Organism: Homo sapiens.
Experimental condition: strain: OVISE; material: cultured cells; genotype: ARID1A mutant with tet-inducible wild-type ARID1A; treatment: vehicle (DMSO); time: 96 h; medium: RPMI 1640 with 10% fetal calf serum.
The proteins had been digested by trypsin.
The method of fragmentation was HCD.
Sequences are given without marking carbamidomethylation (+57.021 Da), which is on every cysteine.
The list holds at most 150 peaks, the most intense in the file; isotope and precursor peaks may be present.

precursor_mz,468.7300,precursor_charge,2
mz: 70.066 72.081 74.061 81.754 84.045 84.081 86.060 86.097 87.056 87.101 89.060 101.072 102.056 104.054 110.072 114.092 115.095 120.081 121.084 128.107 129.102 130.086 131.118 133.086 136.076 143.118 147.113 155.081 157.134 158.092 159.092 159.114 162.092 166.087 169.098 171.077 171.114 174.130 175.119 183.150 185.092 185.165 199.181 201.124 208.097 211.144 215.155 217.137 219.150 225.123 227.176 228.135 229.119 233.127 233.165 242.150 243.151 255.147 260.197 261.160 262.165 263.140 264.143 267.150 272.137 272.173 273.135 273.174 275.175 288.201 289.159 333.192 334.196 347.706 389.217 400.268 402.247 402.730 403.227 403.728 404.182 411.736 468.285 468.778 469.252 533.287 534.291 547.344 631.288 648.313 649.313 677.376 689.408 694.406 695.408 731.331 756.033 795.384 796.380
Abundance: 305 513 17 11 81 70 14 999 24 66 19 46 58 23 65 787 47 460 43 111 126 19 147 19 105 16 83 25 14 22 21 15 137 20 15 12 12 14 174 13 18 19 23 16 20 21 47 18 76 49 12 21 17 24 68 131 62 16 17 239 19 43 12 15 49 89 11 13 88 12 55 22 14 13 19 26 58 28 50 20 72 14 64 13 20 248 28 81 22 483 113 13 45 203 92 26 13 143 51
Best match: (+42.01)-VFDMLNR (90%)
Mods: acetylation on the N-terminus; Elemental formula: C41H65N11O12S; Theoretical neutral mass: 935.4535 Da; Mass error: -8.6 ppm; Explained intensity: 58%; Order not fixed by the main ion series: none
Fragment ions: 175.119 -> y1 | 402.247 -> y3 | 533.287 -> y4 | 267.150 -> y4(2+) | 795.384 -> y6 | 289.159 -> b2 | 404.182 -> b3 | 648.313 -> b5 | 158.092 -> y1-NH3 | 272.137 -> y2-NH3 | 631.288 -> y5-NH3 | 114.092 -> a1 | 261.160 -> a2 | 228.135 -> int LN | 72.081 -> imm V | 86.097 -> imm L/I | 87.056 -> imm N | 104.054 -> imm M | 120.081 -> imm F | 87.101 -> imm L/I iso1 | 115.095 -> a1 iso1 | 121.084 -> imm F iso1 | 262.165 -> a2 iso1 | 534.291 -> y4 iso1 | 649.313 -> b5 iso1